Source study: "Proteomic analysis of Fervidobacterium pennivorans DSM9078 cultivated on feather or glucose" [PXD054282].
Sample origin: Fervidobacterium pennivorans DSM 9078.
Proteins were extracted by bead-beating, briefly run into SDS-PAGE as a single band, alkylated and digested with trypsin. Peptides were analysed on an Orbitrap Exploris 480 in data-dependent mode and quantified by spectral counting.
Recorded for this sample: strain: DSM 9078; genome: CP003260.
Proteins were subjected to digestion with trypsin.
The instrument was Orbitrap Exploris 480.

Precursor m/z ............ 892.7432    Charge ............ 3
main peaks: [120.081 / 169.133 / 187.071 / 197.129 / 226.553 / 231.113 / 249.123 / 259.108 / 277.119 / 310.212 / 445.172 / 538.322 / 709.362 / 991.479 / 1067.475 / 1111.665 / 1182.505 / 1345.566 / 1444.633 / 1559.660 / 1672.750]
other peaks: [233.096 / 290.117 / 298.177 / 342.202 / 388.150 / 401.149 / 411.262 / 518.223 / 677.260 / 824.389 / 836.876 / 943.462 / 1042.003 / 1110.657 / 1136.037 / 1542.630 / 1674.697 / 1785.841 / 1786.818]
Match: EFEGMTPVLIDVYDQN(+0.98)DNRYEK
Match confidence: tentative
Next best: EFEGMTPVLIDVYDQ(+0.98)NDNRYEK (tentative)
These differ only in where the modification sits.
From protein: Uncharacterized protein (Ferpe_1343, H9UD27); Species: Fervidobacterium pennivorans; Precursor neutral mass: 2675.208 Da
Annotation (top candidate): 249.123 is a2, 991.479 is y16(2+), 1559.660 is y12, 1345.566 is y10, 259.108 is b2-H2O, 445.172 is b4-H2O, 310.212 is internal PVL, 197.129 is internal PV, 277.119 is b2, 120.081 is F immonium, 1672.750 is y13, 1067.475 is y8, 169.133 is internal PV-CO, 187.071 is internal EG, 1182.505 is y9, 1444.633 is y11, 709.362 is y5, 538.322 is internal PVLID, 1042.003 is y17(2+), 1785.841 is y14, 388.150 is b3-H2O, 677.260 is b6-H2O, 298.177 is internal TPV, 836.876 is y13(2+), 411.262 is internal TPVL, 290.117 is internal GMT, 1136.037 is y19(2+), 233.096 is internal MT, 1542.630 is y12-NH3, 342.202 is internal LID, 824.389 is y6